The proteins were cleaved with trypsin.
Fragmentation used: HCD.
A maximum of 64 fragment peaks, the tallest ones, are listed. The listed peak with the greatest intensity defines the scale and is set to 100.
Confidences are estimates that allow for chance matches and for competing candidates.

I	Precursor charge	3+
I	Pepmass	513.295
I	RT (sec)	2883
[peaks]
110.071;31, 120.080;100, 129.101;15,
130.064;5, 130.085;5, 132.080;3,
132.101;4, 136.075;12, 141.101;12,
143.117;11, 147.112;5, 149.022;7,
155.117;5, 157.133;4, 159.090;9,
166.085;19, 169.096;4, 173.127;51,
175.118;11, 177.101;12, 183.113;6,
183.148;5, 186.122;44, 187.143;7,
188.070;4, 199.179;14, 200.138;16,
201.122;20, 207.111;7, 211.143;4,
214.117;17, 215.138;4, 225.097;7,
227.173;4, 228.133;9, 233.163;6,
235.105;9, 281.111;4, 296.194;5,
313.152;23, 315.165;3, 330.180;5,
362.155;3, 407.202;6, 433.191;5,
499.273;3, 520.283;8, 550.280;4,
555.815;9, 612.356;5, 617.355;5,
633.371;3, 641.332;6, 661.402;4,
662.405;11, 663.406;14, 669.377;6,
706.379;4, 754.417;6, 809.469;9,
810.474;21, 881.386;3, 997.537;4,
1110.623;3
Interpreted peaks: imm H 110.071 | a2 173.127 | y1 175.118 | b2-H2O 183.113 | b2 201.122 | b3 315.165 | y8(2+) 499.273 | y9(2+) 555.815 | y10(2+) 612.356 | y5 641.332 | y11(2+) 669.377 | y6 754.417 | y8 997.537 | y9 1110.623
Leading candidate: SLNILDKLEHLSR
Estimated probability: 99%
Modified residues: none | Calculated monoisotopic mass: 1536.8624 Da | Observed mass: 1536.863 Da | Residues whose order the peaks leave open: S1-L2, D6-K7, E9-S12